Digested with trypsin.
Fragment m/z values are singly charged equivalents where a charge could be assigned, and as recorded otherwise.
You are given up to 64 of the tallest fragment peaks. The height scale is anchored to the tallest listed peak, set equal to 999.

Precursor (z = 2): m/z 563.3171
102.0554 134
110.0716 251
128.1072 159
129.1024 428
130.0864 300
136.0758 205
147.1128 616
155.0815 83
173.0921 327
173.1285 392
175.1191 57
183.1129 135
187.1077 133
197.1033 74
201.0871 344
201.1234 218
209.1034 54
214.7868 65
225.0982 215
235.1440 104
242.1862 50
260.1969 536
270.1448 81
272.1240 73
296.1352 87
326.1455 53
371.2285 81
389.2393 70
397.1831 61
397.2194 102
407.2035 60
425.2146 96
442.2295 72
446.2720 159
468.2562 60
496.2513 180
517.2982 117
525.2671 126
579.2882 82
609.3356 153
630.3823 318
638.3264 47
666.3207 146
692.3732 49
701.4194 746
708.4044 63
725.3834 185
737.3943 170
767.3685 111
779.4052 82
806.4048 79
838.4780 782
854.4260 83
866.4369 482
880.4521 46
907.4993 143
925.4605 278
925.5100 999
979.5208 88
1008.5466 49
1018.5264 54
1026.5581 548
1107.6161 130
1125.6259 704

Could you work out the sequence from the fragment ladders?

The precursor has m/z 563.3171 and charge 2+, which gives a neutral mass of 1124.620 Da.

y ions read from the C-terminal end; the starting point is water plus a proton (19.018):
y1 147.1128: +128.0950 = K
y2 260.1969: +113.0841 = L/I
y3 389.2393: +129.0424 = E
y4 517.2982: +128.0589 = Q
y5 630.3823: +113.0841 = L/I
y6 701.4194: +71.0371 = A
y7 838.4780: +137.0586 = H
y8 925.5100: +87.0320 = S
y9 1026.5581: +101.0481 = T
Going from the last y ion to the whole peptide (MH+): 99.07 = V

b ladder as read from the N-terminus, with a proton (1.007) as the base:
b2 201.1234: +200.1161 = possibly L/I + S, or T + V
b4 425.2146: +224.0912 = possibly H + S
b5 496.2513: +71.0367 = A
b6 609.3356: +113.0843 = L/I
b7 737.3943: +128.0587 = Q
b8 866.4369: +129.0426 = E
b9 979.5208: +113.0839 = L/I
MH+ - H2O - last b ion: 128.10 = K

The peptide that matches is VTSHALQELK, with a calculated mass of 1124.619 Da. The masses do not tell L from I, so that choice is not read from the ladders.

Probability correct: 0.99
Labelled peaks:
E immonium: 102.06
H immonium: 110.07
y1-H2O+: 129.10
y1-NH3+: 130.09
y1+: 147.11
a2+: 173.13
b2-H2O+: 183.11
SH-CO internal: 197.10
b2+: 201.12
HA internal: 209.10
SH internal: 225.10
y2-H2O+: 242.19
y2+: 260.20
b3-H2O+: 270.14
SHA internal: 296.14
TSH internal: 326.15
y3-H2O+: 371.23
y3+: 389.24
TSHA internal: 397.18
a4+: 397.22
b4-H2O+: 407.20
b4+: 425.21
ALQE internal: 442.23
a5+: 468.26
b5+: 496.25
y4+: 517.30
b6+: 609.34
y5+: 630.38
y6+: 701.42
b7+: 737.39
y7+: 838.48
b8+: 866.44
y8-H2O+: 907.50
y8+: 925.51
b9+: 979.52
y9-H2O+: 1008.55
y9+: 1026.56
precursor+: 1125.63